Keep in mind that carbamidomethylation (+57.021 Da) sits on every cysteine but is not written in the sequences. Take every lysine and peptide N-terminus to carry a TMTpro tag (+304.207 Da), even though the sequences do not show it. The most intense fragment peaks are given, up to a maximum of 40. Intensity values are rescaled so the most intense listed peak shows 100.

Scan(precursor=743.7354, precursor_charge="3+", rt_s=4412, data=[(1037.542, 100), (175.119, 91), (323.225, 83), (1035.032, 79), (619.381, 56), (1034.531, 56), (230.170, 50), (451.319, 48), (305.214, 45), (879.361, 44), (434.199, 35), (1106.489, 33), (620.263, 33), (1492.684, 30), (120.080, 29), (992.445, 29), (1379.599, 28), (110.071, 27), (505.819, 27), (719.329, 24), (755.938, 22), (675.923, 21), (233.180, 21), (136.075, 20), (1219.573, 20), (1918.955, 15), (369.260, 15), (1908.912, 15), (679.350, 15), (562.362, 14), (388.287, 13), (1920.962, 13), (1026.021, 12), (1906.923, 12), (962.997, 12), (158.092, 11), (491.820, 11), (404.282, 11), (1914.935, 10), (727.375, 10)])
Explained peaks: 158.09 y1-NH3+; 175.12 y1+; 305.21 cleaved tag; 369.26 b1++; 434.20 y4+; 505.82 b3++; 562.36 b4++; 619.38 b5++; 620.26 y6+; 675.92 b6++; 719.33 y7+; 755.94 b7++; 879.36 y8+; 992.45 y9+; 1106.49 y10+; 1219.57 y11+; 1379.60 y12+; 1492.68 y13+
Ranking:
#1 KLCLNICVGESGDR, 0.99
Mass error: -2.6 ppm | Source protein: Large ribosomal subunit protein uL5 (RPL11, P62913) | Protein positions: 19-32 | Protein's organism: Homo sapiens | Measured neutral mass: 2228.184 Da

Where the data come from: Species sampled: Homo sapiens. Proteolysis: trypsin. Instrument: Orbitrap Exploris 480, HCD.